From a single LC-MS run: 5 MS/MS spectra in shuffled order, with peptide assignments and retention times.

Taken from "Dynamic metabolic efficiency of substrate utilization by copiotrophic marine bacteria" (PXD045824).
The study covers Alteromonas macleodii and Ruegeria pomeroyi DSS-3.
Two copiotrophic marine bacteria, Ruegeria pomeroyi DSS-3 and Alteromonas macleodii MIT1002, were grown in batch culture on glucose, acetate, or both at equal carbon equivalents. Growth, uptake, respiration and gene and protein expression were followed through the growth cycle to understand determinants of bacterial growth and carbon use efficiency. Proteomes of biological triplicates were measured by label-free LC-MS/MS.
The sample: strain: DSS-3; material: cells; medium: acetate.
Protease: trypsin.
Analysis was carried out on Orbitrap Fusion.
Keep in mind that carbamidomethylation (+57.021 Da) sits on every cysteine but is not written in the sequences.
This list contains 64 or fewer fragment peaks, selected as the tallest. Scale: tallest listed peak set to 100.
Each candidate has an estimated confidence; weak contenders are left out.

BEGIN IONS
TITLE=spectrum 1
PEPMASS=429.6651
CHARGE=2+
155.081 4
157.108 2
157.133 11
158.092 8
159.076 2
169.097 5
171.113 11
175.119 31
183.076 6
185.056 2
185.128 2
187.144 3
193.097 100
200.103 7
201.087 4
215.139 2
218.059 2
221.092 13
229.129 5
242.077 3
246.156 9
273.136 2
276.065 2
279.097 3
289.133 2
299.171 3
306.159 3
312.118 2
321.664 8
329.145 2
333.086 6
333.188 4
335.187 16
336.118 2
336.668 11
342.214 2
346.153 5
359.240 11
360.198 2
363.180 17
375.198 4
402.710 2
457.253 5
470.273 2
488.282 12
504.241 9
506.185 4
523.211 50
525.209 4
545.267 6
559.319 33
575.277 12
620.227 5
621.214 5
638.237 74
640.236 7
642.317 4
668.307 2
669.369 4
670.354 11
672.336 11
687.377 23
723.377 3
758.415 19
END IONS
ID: GYDCGMR 99%
Fragment ions:
175.119 y1+
306.159 y2+
363.180 y3+
523.211 y4+
638.237 y5+
221.092 b2+
336.118 b3+
157.108 y1-H2O+
158.092 y1-NH3+
289.133 y2-NH3+
346.153 y3-NH3+
506.185 y4-NH3+
620.227 y5-H2O+
621.214 y5-NH3+
193.097 a2+
218.059 internal-CG
276.065 internal-DC
279.097 internal-YD
333.086 internal-DCG
Another precursor seems to contribute: VAQAELAR (2+), giving b2+ 171.113, y2+ 246.156, b3+ 299.171, y3+ 359.240, y4+ 488.282, y5+ 559.319, y6+ 687.377, y7+ 758.415
RT (min): 37.7

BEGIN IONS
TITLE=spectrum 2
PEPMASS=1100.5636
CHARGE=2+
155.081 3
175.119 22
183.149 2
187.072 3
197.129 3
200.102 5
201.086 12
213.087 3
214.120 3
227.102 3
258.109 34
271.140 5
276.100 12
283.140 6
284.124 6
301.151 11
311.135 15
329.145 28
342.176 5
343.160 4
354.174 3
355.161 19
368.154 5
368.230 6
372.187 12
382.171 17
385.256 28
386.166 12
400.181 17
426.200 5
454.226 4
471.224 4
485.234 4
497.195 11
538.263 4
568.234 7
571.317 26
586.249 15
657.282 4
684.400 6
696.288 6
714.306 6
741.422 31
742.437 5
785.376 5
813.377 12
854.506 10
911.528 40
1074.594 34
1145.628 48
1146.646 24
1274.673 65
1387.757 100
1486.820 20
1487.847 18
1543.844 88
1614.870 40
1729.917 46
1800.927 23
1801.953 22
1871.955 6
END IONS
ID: AEGAAADAGVIEAYGLGLGEPIR 99%
Fragment ions:
175.119 y1+
385.256 y3+
571.317 y5+
684.400 y6+
741.422 y7+
854.506 y8+
911.528 y9+
1074.594 y10+
1145.628 y11+
1274.673 y12+
1387.757 y13+
1486.820 y14+
1543.844 y15+
1614.870 y16+
1729.917 y17+
1800.927 y18+
1871.955 y19+
201.086 b2+
258.109 b3+
329.145 b4+
400.181 b5+
471.224 b6+
586.249 b7+
657.282 b8+
714.306 b9+
813.377 b10+
368.230 y3-NH3+
311.135 b4-H2O+
382.171 b5-H2O+
568.234 b7-H2O+
696.288 b9-H2O+
301.151 a4+
372.187 a5+
785.376 a10+
187.072 internal-EG
200.102 internal-GAA
214.120 internal-AAA
227.102 internal-EP
271.140 internal-GAAA
284.124 internal-GEP
343.160 internal-DAGV
RT (min): 117.9

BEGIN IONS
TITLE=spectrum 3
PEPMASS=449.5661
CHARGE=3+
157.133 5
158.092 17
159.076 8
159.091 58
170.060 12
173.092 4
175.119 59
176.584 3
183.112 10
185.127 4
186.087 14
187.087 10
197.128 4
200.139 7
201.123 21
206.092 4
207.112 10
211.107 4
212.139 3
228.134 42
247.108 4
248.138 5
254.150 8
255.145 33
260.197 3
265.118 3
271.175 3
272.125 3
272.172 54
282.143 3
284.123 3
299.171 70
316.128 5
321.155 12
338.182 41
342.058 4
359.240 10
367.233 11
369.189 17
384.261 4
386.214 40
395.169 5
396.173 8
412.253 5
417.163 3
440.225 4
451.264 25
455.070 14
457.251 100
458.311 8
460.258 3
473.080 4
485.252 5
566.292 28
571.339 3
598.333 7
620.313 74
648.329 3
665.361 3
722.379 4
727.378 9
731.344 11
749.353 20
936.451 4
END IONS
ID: LNALWEYANPR 99%
Fragment ions:
175.119 y1+
272.172 y2+
386.214 y3+
457.251 y4+
620.313 y5+
749.353 y6+
228.134 b2+
299.171 b3+
412.253 b4+
598.333 b5+
727.378 b6+
158.092 y1-NH3+
255.145 y2-NH3+
369.189 y3-NH3+
440.225 y4-NH3+
731.344 y6-H2O+
211.107 b2-NH3+
282.143 b3-NH3+
200.139 a2+
271.175 a3+
384.261 a4+
157.133 internal-AL-CO
185.127 internal-AL
186.087 internal-NA
316.128 internal-WE
485.252 internal-NALW
159.091 immonium W
RT (min): 96.4

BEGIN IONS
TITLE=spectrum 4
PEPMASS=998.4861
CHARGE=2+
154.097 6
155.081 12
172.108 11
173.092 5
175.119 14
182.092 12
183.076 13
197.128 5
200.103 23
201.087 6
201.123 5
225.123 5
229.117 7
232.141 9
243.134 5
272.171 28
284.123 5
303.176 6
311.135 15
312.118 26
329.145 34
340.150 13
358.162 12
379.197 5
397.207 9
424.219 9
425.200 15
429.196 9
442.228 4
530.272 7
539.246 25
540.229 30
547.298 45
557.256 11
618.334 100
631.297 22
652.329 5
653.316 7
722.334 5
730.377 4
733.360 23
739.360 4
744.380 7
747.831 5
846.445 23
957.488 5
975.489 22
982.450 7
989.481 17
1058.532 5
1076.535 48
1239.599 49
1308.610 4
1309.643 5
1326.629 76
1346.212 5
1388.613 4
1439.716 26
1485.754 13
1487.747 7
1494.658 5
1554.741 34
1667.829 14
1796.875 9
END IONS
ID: QAELDLSYTEIDAPFAGR 99%
Fragment ions:
175.119 y1+
232.141 y2+
303.176 y3+
547.298 y5+
618.334 y6+
733.360 y7+
846.445 y8+
975.489 y9+
1076.535 y10+
1239.599 y11+
1326.629 y12+
1439.716 y13+
1554.741 y14+
1667.829 y15+
1796.875 y16+
200.103 b2+
329.145 b3+
442.228 b4+
557.256 b5+
530.272 y5-NH3+
1058.532 y10-H2O+
1308.610 y12-H2O+
182.092 b2-H2O+
183.076 b2-NH3+
311.135 b3-H2O+
312.118 b3-NH3+
424.219 b4-H2O+
425.200 b4-NH3+
539.246 b5-H2O+
540.229 b5-NH3+
652.329 b6-H2O+
653.316 b6-NH3+
739.360 b7-H2O+
172.108 a2+
989.481 prec-H2O++
173.092 internal-AE-CO
201.087 internal-AE
201.123 internal-LS
225.123 internal-EL-H2O
229.117 internal-LD
243.134 internal-EL
284.123 internal-DAP
340.150 internal-ELD-H2O
358.162 internal-ELD
397.207 internal-IDAP
429.196 internal-AELD
RT (min): 112.7

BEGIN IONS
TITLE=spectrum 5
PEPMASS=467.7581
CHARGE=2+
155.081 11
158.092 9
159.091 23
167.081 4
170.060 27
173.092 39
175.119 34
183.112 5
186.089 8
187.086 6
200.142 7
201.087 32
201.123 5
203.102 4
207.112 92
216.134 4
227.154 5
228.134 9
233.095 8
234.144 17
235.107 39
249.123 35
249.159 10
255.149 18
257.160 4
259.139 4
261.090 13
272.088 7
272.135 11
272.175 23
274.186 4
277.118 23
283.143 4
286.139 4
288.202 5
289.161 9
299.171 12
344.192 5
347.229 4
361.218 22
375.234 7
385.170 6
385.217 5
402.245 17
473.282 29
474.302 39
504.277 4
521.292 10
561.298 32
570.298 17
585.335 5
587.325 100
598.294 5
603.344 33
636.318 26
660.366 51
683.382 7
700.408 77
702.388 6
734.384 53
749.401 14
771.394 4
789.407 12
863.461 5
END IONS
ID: AYINALNR 99%
Fragment ions:
175.119 y1+
289.161 y2+
402.245 y3+
473.282 y4+
587.325 y5+
700.408 y6+
235.107 b2+
158.092 y1-NH3+
272.135 y2-NH3+
385.217 y3-NH3+
570.298 y5-NH3+
683.382 y6-NH3+
207.112 a2+
299.171 internal-INA
Another precursor seems to contribute: WIDSSISK (2+), giving y2+ 234.144, y3+ 347.229, y5+ 521.292, y6+ 636.318, y7+ 749.401
RT (min): 62.6